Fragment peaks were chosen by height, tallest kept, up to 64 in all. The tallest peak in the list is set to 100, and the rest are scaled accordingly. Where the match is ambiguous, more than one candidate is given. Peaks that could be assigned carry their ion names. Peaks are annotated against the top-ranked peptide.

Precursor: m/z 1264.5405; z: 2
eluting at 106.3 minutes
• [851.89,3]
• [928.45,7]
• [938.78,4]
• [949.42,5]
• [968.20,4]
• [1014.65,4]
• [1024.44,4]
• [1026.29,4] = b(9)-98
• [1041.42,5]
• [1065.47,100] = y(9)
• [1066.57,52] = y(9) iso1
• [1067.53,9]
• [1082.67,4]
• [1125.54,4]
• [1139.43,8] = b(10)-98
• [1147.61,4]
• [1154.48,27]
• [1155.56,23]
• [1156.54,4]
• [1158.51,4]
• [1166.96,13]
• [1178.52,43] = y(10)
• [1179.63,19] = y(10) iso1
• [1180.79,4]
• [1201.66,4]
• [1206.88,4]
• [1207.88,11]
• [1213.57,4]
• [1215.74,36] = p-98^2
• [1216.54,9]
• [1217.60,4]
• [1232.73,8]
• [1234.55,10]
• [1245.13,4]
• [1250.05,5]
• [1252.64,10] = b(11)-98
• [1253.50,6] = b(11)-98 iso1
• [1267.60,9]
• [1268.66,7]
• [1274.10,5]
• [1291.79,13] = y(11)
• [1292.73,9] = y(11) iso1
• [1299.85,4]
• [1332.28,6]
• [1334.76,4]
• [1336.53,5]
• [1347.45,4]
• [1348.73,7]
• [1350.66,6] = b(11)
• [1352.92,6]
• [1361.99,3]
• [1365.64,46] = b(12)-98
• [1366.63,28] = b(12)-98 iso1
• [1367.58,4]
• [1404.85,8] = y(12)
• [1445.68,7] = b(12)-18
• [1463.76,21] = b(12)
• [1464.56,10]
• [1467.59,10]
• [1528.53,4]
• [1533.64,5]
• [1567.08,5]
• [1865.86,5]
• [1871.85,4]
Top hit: S(ph)LGDMS(ph)DEELLLPIDDYLAMK [fairly high]
Mods: phosphorylation on S1 and phosphorylation on S6
Theoretical neutral mass: 2527.0552 Da
Precursor error: +4.4 ppm
Bond coverage: 4 of 20
Order not shown by the fragments: S1-E9, P13-K21

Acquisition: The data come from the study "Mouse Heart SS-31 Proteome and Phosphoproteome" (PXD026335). Species sampled: Mus musculus. Conditions of this sample: material: heart; extract: phosphopeptide enrichment (Fe-IMAC); method: LTQ Orbitrap Velos, CID ion trap MS/MS. The protease here was trypsin. These are CID spectra. MS2 resolution: low (0.5 m/z tolerance).